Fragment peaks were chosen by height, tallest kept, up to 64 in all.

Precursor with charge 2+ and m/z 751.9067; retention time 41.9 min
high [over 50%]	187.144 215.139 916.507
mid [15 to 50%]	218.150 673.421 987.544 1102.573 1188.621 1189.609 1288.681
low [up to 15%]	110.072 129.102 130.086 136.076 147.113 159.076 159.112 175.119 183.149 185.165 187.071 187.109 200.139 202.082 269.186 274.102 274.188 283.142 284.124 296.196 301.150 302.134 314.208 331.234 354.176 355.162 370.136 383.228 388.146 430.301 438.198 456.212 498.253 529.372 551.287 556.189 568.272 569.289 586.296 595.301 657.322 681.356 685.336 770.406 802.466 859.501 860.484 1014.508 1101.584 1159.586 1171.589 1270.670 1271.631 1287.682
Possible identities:
1. TIVSN(deam)AGGEGSVVIAK - firm
Modifications: deamidation on N5
Formula: C64H111N17O24
Error: +0.0 ppm
Explained intensity: 81%
Backbone bonds with an ion: 13 of 15
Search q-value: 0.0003
From protein: Chaperonin GroEL (groEL, A0ABY0TZC6)
Location: 453-468
Stretches of unproven order: T1-I2, G10-S11
Peak annotations: y1-18 = 129.102; y1-17 = 130.086; y1 = 147.113; int(N(deam)A-28) = 159.076; int(VS-28) = 159.112; int(N(deam)A) = 187.071; int(VS) = 187.109; a2 = 187.144; y2-18 = 200.139; b2 = 215.139; y2 = 218.150; int(SN(deam)A) = 274.102; int(VSN(deam)-18) = 284.124; b3-18 = 296.196; int(VSN(deam)) = 302.134; b3 = 314.208; y3 = 331.234; b4-18 = 383.228; y4 = 430.301; b5-18 = 498.253; y5 = 529.372; b6-18 = 569.289; y13-18^2+ = 586.296; y13^2+ = 595.301; y7 = 673.421; y8 = 802.466; y9 = 859.501; y10 = 916.507; y11 = 987.544; y12 = 1102.573; y13-18 = 1171.589; y13 = 1189.609; y14-18 = 1270.670; y14-17 = 1271.631; y14 = 1288.681

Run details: The sample is from Maribacter sp. MAR_2009_72. The sample: strain: MAR_2009_72 (DSM 29384); material: cells; medium: HaHa_100V with 0.3 g/L casamino acids; treatment: galactose; dose: 2 g/L; time: harvest at OD600 0.25. The proteins were cleaved with trypsin. Fragmentation by HCD; spectra measured on Q Exactive HF.